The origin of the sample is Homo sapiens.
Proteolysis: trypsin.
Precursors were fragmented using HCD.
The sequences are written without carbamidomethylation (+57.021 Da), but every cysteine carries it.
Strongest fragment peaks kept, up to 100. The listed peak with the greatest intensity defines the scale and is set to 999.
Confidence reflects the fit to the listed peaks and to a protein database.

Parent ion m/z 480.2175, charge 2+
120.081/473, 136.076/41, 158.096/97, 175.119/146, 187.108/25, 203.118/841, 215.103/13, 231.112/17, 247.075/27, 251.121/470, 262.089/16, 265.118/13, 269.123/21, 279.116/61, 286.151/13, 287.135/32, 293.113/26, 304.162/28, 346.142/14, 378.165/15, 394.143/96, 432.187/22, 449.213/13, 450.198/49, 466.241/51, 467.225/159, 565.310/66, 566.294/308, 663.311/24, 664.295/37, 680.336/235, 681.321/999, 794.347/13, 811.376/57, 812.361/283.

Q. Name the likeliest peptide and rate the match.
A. FMDVYQ[+0.9840]R, near certain, 99%

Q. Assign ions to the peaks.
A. Imm-F = 120.08; Imm-Y = 136.08; y1 = 175.12; int(DV-CO) = 187.11; int(DV) = 215.10; int(MD) = 247.08; a2 = 251.12; int(YQ[+0.9840]-CO) = 265.12; b2 = 279.12; y2-H2O = 286.15; y2-NH3 = 287.14; int(YQ[+0.9840]) = 293.11; y2 = 304.16; int(MDV) = 346.14; int(DVY) = 378.17; b3 = 394.14; y3-H2O = 449.21; y3-NH3 = 450.20; y3 = 467.23; y4 = 566.29; y5-H2O = 663.31; y5-NH3 = 664.30; y5 = 681.32; y6-H2O = 794.35; y6 = 812.36

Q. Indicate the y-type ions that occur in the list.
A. y1, y2, y3, y4, y5 and y6.

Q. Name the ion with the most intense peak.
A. The m/z 681.321 peak is y5, meaning the last 5 residues (DVYQR), charge 1+.

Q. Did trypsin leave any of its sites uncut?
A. Missed sites: 0.